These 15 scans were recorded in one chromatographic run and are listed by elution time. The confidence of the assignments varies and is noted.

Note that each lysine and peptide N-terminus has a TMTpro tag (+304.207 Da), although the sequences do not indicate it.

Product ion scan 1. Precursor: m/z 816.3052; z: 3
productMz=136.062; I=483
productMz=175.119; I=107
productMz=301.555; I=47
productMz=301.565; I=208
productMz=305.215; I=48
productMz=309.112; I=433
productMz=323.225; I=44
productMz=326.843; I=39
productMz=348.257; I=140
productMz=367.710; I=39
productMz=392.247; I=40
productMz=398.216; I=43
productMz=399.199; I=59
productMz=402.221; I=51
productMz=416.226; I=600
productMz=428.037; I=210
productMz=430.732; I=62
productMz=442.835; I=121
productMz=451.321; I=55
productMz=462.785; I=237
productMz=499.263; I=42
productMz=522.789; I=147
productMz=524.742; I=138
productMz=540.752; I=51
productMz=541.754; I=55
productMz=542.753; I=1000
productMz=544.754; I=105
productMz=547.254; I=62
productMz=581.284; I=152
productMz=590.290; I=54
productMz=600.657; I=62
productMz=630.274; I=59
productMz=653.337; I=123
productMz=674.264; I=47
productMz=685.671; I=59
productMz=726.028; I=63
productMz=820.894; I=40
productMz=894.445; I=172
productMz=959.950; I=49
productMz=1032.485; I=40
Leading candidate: SGERS[Phospho]GYS[Phospho]S[Phospho]PGSPGT[Phospho]PGSR
P(correct): 35%
Also possible: SGERS[Phospho]GY[Phospho]SS[Phospho]PGSPGT[Phospho]PGSR (20%); SGERS[Phospho]GYSS[Phospho]PGS[Phospho]PGT[Phospho]PGSR (15%); SGERS[Phospho]GYS[Phospho]SPGS[Phospho]PGT[Phospho]PGSR (5%); anything else (25%)
Measured neutral mass: 2445.894 Da
Matched peaks for the leading candidate: {"175.119": "y1", "416.226": "y4", "392.247": "b1", "367.710": "b4 2+", "398.216": "y4-H2O", "399.199": "y4-NH3", "499.263": "y5-H3PO4", "653.337": "y7-H3PO4", "894.445": "y10-H3PO4", "402.221": "b5-H3PO4 2+", "430.732": "b6-H3PO4 2+", "305.215": "intact tag"}

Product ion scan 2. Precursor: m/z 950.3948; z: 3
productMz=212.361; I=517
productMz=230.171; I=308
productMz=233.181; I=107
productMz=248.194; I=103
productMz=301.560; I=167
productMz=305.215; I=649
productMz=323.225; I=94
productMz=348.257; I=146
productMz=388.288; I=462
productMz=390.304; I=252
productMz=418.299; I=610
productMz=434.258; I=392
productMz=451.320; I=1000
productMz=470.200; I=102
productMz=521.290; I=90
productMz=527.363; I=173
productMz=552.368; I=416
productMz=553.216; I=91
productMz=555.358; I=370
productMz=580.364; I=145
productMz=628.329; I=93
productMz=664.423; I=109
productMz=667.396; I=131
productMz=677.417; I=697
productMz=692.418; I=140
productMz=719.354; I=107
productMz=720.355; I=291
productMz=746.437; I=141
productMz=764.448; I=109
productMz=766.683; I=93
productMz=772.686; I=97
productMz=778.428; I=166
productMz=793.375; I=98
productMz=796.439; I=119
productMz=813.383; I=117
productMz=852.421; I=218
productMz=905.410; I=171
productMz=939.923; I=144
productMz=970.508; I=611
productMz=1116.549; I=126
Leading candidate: LHHYDERS[Phospho]DGES[Phospho]DS[Phospho]PEK
P(correct): 95%
Error: -0.5 ppm; Share of listed intensity explained: 55%; Measured neutral mass: 2848.163 Da
Matched peaks: {"451.320": "y1", "580.364": "y2", "677.417": "y3", "418.299": "b1", "555.358": "b2", "692.418": "b3", "970.508": "b5", "628.329": "b7 2+", "746.437": "y4-H3PO4", "720.355": "b9-H3PO4 2+", "813.383": "b11-H3PO4 2+", "390.304": "a1", "527.363": "a2", "664.423": "a3", "553.216": "internal HHYD", "305.215": "intact tag"}

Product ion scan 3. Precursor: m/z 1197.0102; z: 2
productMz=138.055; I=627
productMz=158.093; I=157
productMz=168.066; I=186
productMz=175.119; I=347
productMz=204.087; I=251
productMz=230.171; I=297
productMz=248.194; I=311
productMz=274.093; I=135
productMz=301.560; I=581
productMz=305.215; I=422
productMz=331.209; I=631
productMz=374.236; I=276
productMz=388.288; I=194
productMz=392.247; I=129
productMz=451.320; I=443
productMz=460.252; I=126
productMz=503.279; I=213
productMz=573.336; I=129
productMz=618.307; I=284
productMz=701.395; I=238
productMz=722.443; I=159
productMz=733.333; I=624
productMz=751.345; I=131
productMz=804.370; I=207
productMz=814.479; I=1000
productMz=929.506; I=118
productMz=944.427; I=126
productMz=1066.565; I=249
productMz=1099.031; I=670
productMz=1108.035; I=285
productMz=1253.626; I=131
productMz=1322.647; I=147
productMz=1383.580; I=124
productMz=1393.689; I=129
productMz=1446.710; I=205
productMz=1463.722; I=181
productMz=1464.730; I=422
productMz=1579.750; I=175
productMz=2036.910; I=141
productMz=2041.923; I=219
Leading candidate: S[Phospho]EDDAAS[Phospho]GEHDIQIEGVR with an M+1 precursor
P(correct): 99%
Share of listed intensity explained: 47%; Measured neutral mass: 2392.006 Da (M+1 peak)
Matched peaks: {"175.119": "y1", "331.209": "y3", "460.252": "y4", "573.336": "y5", "701.395": "y6", "814.479": "y7", "929.506": "y8", "1066.565": "y9", "158.093": "y1-NH3", "1463.722": "y14-H3PO4", "503.279": "b2-H3PO4", "618.307": "b3-H3PO4", "733.333": "b4-H3PO4", "804.370": "b5-H3PO4", "305.215": "intact tag", "1464.730": "y14-H3PO4 M+1"}

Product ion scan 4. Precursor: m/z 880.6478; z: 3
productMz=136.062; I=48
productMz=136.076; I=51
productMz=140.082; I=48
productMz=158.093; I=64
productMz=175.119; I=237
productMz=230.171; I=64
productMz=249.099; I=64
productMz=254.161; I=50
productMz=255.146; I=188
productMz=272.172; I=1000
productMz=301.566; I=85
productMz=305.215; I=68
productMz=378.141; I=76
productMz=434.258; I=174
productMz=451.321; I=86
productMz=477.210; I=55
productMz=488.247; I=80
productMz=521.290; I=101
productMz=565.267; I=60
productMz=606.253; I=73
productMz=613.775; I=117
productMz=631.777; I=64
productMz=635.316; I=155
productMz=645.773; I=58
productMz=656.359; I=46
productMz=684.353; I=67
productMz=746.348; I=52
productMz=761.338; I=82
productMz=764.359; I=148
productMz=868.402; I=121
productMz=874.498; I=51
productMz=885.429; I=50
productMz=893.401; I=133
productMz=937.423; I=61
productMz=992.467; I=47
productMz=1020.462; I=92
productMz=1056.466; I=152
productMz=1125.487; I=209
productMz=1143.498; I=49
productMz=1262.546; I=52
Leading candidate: ESYS[Phospho]DS[Phospho]M[Oxidation]HS[Phospho]YEEFSEPR
P(correct): 98%
Error: +1.6 ppm; Share of listed intensity explained: 72%; Measured neutral mass: 2638.922 Da
Matched peaks: {"175.119": "y1", "272.172": "y2", "488.247": "y4", "635.316": "y5", "764.359": "y6", "893.401": "y7", "1056.466": "y8", "434.258": "b1", "521.290": "b2", "684.353": "b3", "158.093": "y1-NH3", "254.161": "y2-H2O", "255.146": "y2-NH3", "746.348": "y6-H2O", "1125.487": "y9-H3PO4", "1262.546": "y10-H3PO4", "631.777": "y10-H3PO4 2+", "868.402": "b5-H3PO4", "656.359": "a3", "136.076": "immonium Y", "305.215": "intact tag"}

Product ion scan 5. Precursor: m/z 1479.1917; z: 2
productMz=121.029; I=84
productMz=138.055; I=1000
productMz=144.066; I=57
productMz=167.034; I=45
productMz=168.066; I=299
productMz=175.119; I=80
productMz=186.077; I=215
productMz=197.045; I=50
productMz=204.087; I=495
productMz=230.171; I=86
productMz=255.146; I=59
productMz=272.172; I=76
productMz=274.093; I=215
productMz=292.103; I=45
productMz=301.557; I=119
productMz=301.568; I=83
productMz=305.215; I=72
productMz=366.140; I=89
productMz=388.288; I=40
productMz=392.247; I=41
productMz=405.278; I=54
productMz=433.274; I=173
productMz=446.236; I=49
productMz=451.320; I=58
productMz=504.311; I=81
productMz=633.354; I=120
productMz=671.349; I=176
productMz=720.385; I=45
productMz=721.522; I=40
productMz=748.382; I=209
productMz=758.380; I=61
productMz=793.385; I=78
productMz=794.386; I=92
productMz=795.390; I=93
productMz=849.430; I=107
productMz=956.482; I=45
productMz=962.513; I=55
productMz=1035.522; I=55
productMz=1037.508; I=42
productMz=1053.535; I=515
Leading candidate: QAEDTISNASSQLSS[Phospho]PPTSPQSSPR with an M+1 precursor
P(correct): 60%
Also possible: QAEDTISN[Deamidated]AS[Phospho]SQLSSPPTSPQSSPR (5%); QAEDTISNAS[Phospho]SQ[Deamidated]LSSPPTSPQSSPR (5%); QAEDTIS[Phospho]NASSQLSSPPTSPQSSPR with an M+1 precursor (5%); anything else (25%)
Measured neutral mass: 2956.369 Da (M+1 peak)
Matched peaks for the leading candidate: {"175.119": "y1", "272.172": "y2", "446.236": "y4", "671.349": "y6", "758.380": "y7", "956.482": "y9", "1053.535": "y10", "433.274": "b1", "504.311": "b2", "633.354": "b3", "748.382": "b4", "849.430": "b5", "962.513": "b6", "255.146": "y2-NH3", "1035.522": "y10-H2O", "405.278": "a1", "720.385": "a4", "305.215": "intact tag"}

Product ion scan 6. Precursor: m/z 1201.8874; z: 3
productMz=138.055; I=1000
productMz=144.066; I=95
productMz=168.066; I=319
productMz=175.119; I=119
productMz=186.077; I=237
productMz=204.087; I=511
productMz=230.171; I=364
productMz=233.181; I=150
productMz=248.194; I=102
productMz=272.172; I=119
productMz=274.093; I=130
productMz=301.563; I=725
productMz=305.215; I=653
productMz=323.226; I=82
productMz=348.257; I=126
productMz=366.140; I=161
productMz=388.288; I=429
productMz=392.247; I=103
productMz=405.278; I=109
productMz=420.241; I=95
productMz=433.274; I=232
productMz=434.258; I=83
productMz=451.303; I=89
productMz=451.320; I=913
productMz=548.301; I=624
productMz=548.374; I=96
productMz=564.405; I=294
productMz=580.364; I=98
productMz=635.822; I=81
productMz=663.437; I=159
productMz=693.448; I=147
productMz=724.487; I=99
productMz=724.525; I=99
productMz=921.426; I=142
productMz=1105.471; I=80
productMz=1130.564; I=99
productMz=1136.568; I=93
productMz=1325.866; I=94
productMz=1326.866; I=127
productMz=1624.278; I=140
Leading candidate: QN[Deamidated]GSNDS[Phospho]DRYSDNDEDS[Phospho]KIELK with an M+1 precursor
P(correct): 80%
Also possible: anything else (20%)
Measured neutral mass: 3602.640 Da (M+1 peak)
Matched peaks: {"451.320": "y1", "564.405": "y2", "693.448": "y3", "433.274": "b1", "548.301": "b2", "921.426": "b6", "1105.471": "b8-H3PO4", "405.278": "a1", "305.215": "intact tag"}

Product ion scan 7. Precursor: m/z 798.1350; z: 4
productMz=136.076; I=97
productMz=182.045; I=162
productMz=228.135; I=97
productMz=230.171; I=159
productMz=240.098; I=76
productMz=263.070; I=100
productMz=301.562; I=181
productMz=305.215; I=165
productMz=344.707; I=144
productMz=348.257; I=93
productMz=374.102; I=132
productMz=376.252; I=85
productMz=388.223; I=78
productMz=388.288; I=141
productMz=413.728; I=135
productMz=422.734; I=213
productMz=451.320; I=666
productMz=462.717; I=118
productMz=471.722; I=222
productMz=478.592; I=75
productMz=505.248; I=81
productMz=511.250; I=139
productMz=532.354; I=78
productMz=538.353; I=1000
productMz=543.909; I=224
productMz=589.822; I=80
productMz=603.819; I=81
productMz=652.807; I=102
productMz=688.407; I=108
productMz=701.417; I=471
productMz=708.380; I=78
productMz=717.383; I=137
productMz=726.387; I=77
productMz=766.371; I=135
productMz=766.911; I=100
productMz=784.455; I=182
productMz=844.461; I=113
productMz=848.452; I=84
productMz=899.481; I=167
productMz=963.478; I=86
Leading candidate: ARSS[Phospho]SS[Phospho]PQHLNVQQLQDM[Oxidation]YSK with an M+1 precursor
P(correct): 60%
Also possible: ARS[Phospho]SSS[Phospho]PQHLNVQQLQDM[Oxidation]YSK with an M+1 precursor (30%)
Measured neutral mass: 3188.511 Da (M+1 peak)
Matched peaks for the leading candidate: {"451.320": "y1", "538.353": "y2", "701.417": "y3", "848.452": "y4", "963.478": "y5", "376.252": "b1", "532.354": "b2", "543.909": "b11 3+", "784.455": "y4-CH4SO", "899.481": "y5-CH4SO", "688.407": "b4-H3PO4", "344.707": "b4-H3PO4 2+", "388.223": "b5-H3PO4 2+", "471.722": "b6-H3PO4 2+", "652.807": "b9-H3PO4 2+", "766.371": "b11-H3PO4 2+", "348.257": "a1", "228.135": "internal LN", "263.070": "internal DM[Oxidation]", "136.076": "immonium Y", "305.215": "intact tag"}

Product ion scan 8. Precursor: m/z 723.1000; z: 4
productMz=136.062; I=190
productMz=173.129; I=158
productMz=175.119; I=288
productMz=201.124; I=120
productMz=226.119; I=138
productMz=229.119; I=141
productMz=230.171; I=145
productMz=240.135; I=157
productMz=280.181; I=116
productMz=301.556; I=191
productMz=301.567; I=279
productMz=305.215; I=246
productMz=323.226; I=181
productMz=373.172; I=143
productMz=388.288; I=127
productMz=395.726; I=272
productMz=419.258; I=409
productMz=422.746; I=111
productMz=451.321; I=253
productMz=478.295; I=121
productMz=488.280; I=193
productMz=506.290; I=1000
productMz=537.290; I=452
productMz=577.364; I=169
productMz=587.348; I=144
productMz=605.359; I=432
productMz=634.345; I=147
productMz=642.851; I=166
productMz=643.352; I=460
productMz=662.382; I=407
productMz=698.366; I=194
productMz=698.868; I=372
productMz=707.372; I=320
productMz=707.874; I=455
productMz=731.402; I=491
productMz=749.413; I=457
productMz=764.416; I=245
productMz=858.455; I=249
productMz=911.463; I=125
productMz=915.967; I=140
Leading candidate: NSVGSLDS[Phospho]TIEGSVISS[Phospho]PRPHQR with an M+2 precursor
P(correct): 20%
Also possible: NSVGSLDSTIEGS[Phospho]VISS[Phospho]PRPHQR with an M+2 precursor (15%); NSVGSLDSTIEGSVIS[Phospho]S[Phospho]PRPHQR with an M+2 precursor (15%); NSVGSLDST[Phospho]IEGSVISS[Phospho]PRPHQR with an M+2 precursor (10%); anything else (40%)
Measured neutral mass: 2888.371 Da (M+2 peak)
Matched peaks for the leading candidate: {"175.119": "y1", "537.290": "y4", "395.726": "y6 2+", "419.258": "b1", "506.290": "b2", "605.359": "b3", "662.382": "b4", "749.413": "b5", "488.280": "b2-H2O", "587.348": "b3-H2O", "731.402": "b5-H2O", "478.295": "a2", "577.364": "a3", "173.129": "internal SL-CO", "201.124": "internal SL", "229.119": "internal LD", "373.172": "internal GSLD", "305.215": "intact tag"}

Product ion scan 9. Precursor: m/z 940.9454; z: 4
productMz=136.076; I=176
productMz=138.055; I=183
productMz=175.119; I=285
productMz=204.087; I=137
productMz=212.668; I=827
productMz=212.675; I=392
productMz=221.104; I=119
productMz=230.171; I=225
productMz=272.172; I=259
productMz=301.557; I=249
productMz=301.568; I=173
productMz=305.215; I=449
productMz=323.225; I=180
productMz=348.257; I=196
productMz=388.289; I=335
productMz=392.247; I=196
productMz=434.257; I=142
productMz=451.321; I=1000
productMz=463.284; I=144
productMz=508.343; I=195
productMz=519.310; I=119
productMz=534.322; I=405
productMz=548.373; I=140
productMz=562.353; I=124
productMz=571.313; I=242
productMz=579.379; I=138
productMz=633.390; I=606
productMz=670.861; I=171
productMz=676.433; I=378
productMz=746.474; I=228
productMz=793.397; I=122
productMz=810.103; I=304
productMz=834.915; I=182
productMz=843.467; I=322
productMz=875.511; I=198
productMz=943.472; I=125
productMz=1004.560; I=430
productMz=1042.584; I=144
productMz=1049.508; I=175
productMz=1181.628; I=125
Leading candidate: SAAVLEEHAQEDTAQETHLSS[Phospho]PAES[Phospho]PQK with an M+2 precursor
P(correct): 50%
Also possible: SAAVLEEHAQEDTAQETHLS[Phospho]SPAES[Phospho]PQK with an M+2 precursor (15%); SAAVLEEHAQEDT[Phospho]AQETHLSSPAES[Phospho]PQK with an M+2 precursor (10%); SAAVLEEHAQEDTAQET[Phospho]HLSSPAES[Phospho]PQK with an M+2 precursor (10%)
Measured neutral mass: 3759.752 Da (M+2 peak)
Matched peaks for the leading candidate: {"451.321": "y1", "579.379": "y2", "676.433": "y3", "392.247": "b1", "463.284": "b2", "534.322": "b3", "633.390": "b4", "746.474": "b5", "875.511": "b6", "1004.560": "b7", "571.313": "b8 2+", "670.861": "b10 2+", "562.353": "y2-NH3", "1042.584": "y7-H3PO4", "1049.508": "b17-NH3 2+", "305.215": "intact tag"}

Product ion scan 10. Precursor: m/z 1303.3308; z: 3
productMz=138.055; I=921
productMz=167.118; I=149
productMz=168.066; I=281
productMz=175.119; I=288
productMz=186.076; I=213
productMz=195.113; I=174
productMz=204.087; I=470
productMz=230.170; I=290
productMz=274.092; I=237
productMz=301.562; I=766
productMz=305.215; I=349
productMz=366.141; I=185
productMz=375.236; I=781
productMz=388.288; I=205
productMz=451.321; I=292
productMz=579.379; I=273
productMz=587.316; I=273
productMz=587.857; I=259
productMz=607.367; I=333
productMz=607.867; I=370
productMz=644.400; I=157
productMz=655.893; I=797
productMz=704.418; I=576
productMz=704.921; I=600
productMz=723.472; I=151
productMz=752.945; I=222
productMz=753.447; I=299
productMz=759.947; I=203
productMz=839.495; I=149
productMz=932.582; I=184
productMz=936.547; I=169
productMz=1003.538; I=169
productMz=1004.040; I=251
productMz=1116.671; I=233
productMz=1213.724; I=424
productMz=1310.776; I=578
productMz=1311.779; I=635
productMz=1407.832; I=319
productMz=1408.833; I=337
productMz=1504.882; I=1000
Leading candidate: S[Phospho]KGSLEITESQS[Phospho]ADAEPPPPPKPDLSR with an M+2 precursor
P(correct): 15%
Also possible: S[Phospho]KGSLEITES[Phospho]QSADAEPPPPPKPDLSR with an M+2 precursor (15%); S[Phospho]KGS[Phospho]LEITESQSADAEPPPPPKPDLSR with an M+2 precursor (15%); S[Phospho]KGSLEIT[Phospho]ESQSADAEPPPPPKPDLSR with an M+2 precursor (10%); anything else (45%)
Measured neutral mass: 3906.971 Da (M+2 peak)
Matched peaks for the leading candidate: {"175.119": "y1", "375.236": "y3", "587.316": "y5", "1116.671": "y7", "1213.724": "y8", "607.367": "y8 2+", "1310.776": "y9", "655.893": "y9 2+", "1407.832": "y10", "704.418": "y10 2+", "1504.882": "y11", "752.945": "y11 2+", "839.495": "internal PPKPD", "936.547": "internal PPPKPD", "305.215": "intact tag", "607.867": "y8 2+ M+1", "704.921": "y10 2+ M+1", "753.447": "y11 2+ M+1", "1311.779": "y9 M+1", "1408.833": "y10 M+1"}

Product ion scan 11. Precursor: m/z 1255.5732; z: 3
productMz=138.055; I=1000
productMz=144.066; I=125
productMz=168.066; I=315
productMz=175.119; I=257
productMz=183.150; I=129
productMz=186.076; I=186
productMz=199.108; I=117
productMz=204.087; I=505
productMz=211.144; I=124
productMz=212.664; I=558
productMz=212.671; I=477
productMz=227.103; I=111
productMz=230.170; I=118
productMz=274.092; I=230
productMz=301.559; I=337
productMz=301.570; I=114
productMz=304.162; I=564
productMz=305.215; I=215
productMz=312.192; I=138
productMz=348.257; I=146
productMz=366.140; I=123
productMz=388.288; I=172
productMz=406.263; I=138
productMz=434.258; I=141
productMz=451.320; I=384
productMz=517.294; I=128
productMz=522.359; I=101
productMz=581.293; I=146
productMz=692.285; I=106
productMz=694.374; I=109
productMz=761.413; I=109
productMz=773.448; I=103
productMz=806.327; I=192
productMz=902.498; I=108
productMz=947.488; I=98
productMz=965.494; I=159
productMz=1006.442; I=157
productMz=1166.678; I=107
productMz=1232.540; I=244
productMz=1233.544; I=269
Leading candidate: M[Oxidation]ELTST[Phospho]PSQESAGGDLQSPLTPESINGTDDER with an M+2 precursor
P(correct): 30%
Also possible: M[Oxidation]ELTS[Phospho]TPSQESAGGDLQSPLTPESINGTDDER with an M+2 precursor (15%); M[Oxidation]ELT[Phospho]STPSQESAGGDLQSPLTPESINGTDDER with an M+2 precursor (15%); M[Oxidation]ELTSTPSQESAGGDLQSPLT[Phospho]PESINGTDDER with an M+2 precursor (10%); anything else (30%)
Measured neutral mass: 3763.698 Da (M+2 peak)
Matched peaks for the leading candidate: {"175.119": "y1", "304.162": "y2", "692.285": "y6", "806.327": "y7", "1006.442": "y9", "1232.540": "y11", "581.293": "b2", "694.374": "b3", "517.294": "b2-CH4SO", "965.494": "b6-H3PO4", "312.192": "internal PLT", "305.215": "intact tag", "1233.544": "y11 M+1"}

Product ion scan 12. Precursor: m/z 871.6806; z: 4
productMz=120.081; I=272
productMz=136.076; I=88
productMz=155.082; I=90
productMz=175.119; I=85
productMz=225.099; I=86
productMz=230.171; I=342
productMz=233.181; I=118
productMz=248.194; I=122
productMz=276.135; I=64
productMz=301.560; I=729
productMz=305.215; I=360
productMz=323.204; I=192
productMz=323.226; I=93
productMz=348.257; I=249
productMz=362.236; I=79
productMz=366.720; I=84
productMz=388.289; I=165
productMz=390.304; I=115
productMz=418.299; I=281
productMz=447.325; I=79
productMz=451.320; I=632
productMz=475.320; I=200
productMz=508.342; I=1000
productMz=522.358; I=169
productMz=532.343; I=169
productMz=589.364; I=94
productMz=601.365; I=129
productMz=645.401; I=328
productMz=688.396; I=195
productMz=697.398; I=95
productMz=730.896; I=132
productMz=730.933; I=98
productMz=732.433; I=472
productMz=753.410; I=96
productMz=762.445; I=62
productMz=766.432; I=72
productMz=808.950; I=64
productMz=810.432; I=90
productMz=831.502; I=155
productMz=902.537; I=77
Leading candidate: INS[Phospho]SGKESPGSS[Phospho]EFFQEAVSHGK with an M+2 precursor
P(correct): 25%
Also possible: INS[Phospho]SGKESPGS[Phospho]SEFFQEAVSHGK with an M+2 precursor (25%); INS[Phospho]SGKES[Phospho]PGSSEFFQEAVSHGK with an M+2 precursor (20%); INSSGKES[Phospho]PGSS[Phospho]EFFQEAVSHGK with an M+2 precursor (5%); anything else (25%)
Measured neutral mass: 3482.693 Da (M+2 peak)
Matched peaks for the leading candidate: {"451.320": "y1", "508.342": "y2", "645.401": "y3", "323.204": "y3 2+", "732.433": "y4", "366.720": "y4 2+", "831.502": "y5", "902.537": "y6", "418.299": "b1", "532.343": "b2", "601.365": "b3-H3PO4", "688.396": "b4-H3PO4", "589.364": "b6-H3PO4 2+", "697.398": "b8-H3PO4 2+", "390.304": "a1", "155.082": "internal PG", "225.099": "internal SH", "276.135": "internal FQ", "120.081": "immonium F", "305.215": "intact tag"}

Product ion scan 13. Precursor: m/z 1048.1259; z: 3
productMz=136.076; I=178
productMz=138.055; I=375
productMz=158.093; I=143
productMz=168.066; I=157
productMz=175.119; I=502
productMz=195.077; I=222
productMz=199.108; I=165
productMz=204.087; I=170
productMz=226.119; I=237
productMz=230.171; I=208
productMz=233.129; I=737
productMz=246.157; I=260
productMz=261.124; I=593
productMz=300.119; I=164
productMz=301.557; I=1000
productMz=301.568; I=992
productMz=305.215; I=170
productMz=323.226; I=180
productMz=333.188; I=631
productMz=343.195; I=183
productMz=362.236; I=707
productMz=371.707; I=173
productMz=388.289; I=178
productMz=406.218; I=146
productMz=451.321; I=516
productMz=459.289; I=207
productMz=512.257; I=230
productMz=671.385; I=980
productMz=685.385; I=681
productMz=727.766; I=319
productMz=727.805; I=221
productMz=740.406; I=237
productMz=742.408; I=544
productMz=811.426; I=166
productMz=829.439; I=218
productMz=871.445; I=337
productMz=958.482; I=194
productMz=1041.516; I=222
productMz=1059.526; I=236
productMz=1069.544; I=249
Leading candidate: GPPEGSETMPYIDES[Phospho]PTMS[Phospho]PQLSAR with an M+1 precursor
P(correct): 85%
Also possible: GPPEGSETMPY[Phospho]IDESPTMS[Phospho]PQLSAR with an M+1 precursor (10%)
Share of listed intensity explained: 61%; Measured neutral mass: 3141.356 Da (M+1 peak)
Matched peaks for the leading candidate: {"175.119": "y1", "246.157": "y2", "333.188": "y3", "671.385": "y6", "362.236": "b1", "459.289": "b2", "685.385": "b4", "742.408": "b5", "829.439": "b6", "958.482": "b7", "1059.526": "b8", "158.093": "y1-NH3", "740.406": "y7-H3PO4", "871.445": "y8-H3PO4", "1069.544": "y10-H3PO4", "811.426": "b6-H2O", "1041.516": "b8-H2O", "199.108": "internal PT", "226.119": "internal PQ", "233.129": "internal PY-CO", "261.124": "internal PY", "136.076": "immonium Y", "305.215": "intact tag"}

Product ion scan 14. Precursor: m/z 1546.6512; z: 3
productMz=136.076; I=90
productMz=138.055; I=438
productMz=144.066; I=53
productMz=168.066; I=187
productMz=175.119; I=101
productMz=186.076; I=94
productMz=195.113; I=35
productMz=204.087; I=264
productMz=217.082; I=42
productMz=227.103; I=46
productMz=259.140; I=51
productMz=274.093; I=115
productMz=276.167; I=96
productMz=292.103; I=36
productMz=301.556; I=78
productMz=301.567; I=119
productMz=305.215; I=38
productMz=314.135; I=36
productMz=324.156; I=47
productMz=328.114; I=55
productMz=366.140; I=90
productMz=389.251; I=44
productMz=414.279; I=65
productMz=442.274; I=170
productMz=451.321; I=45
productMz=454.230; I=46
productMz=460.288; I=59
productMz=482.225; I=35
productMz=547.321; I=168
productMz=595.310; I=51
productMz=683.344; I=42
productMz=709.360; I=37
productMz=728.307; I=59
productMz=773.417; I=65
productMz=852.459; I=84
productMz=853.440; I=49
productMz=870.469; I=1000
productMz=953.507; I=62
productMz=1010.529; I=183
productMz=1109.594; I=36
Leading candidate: HTSDY[Phospho]EDTDTEGGAYTDQELDETLNDEVGT[Phospho]PPESAITR with an M+2 precursor
P(correct): 25%
Also possible: HTSDYEDTDTEGGAYTDQELDET[Phospho]LNDEVGT[Phospho]PPESAITR with an M+2 precursor (10%); HTSDYEDTDTEGGAYT[Phospho]DQELDETLNDEVGT[Phospho]PPESAITR with an M+2 precursor (10%); HTS[Phospho]DYEDTDTEGGAYTDQELDETLNDEVGT[Phospho]PPESAITR with an M+2 precursor (10%); anything else (45%)
Measured neutral mass: 4636.932 Da (M+2 peak)
Matched peaks for the leading candidate: {"175.119": "y1", "276.167": "y2", "389.251": "y3", "460.288": "y4", "547.321": "y5", "773.417": "y7", "870.469": "y8", "442.274": "b1", "259.140": "y2-NH3", "852.459": "y8-H2O", "853.440": "y8-NH3", "953.507": "y9-H3PO4", "1010.529": "y10-H3PO4", "1109.594": "y11-H3PO4", "414.279": "a1", "195.113": "internal PP", "217.082": "internal DT", "227.103": "internal PE", "314.135": "internal PES", "324.156": "internal PPE", "482.225": "internal PPESA", "595.310": "internal PPESAI", "136.076": "immonium Y", "305.215": "intact tag"}

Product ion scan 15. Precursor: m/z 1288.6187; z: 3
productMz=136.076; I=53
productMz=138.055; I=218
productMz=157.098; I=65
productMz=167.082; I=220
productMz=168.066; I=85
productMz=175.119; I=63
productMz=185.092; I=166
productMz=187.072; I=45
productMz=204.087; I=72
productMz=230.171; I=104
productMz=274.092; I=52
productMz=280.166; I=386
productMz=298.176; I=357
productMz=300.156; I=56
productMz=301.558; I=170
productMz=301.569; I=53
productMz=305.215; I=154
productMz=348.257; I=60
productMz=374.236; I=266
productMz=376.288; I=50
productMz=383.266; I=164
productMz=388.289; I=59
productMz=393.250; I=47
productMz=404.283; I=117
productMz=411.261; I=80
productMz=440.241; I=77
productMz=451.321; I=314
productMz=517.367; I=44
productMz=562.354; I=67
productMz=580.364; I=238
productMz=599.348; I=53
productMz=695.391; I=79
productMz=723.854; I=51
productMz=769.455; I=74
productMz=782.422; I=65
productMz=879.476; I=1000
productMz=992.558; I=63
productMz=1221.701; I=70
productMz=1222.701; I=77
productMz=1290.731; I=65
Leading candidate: S[Phospho]PQGLSDTGYSSDGISGSLGEIPS[Phospho]LIPSDEK with an M+2 precursor
P(correct): 15%
Also possible: S[Phospho]PQGLS[Phospho]DTGYSSDGISGSLGEIPSLIPSDEK with an M+2 precursor (15%); S[Phospho]PQGLSDTGYSSDGISGS[Phospho]LGEIPSLIPSDEK with an M+2 precursor (10%); S[Phospho]PQGLSDTGYSSDGIS[Phospho]GSLGEIPSLIPSDEK with an M+2 precursor (10%); anything else (50%)
Measured neutral mass: 3862.834 Da (M+2 peak)
Matched peaks for the leading candidate: {"451.321": "y1", "580.364": "y2", "695.391": "y3", "782.422": "y4", "879.476": "y5", "440.241": "y5 2+", "992.558": "y6", "562.354": "y2-H2O", "599.348": "b3-H3PO4", "769.455": "b5-H3PO4", "280.166": "internal IPS-H2O", "298.176": "internal IPS", "300.156": "internal LGE", "411.261": "internal LIPS", "136.076": "immonium Y", "305.215": "intact tag"}

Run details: The material is from Mus musculus. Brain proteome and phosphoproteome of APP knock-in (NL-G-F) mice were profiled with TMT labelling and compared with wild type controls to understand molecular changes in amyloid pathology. Brains lysed, digested, labeled with 16 TMT tags and pooled; basic pH RP fractionation, 95% phosphopeptide enrichment and 5% whole proteome; nano-LC 2.5 h (proteome) or 4 h (phospho) gradient on Q Exactive HF. The sample: material: brain. Enzyme: trypsin. Which instrument and fragmentation? Q Exactive HF and HCD.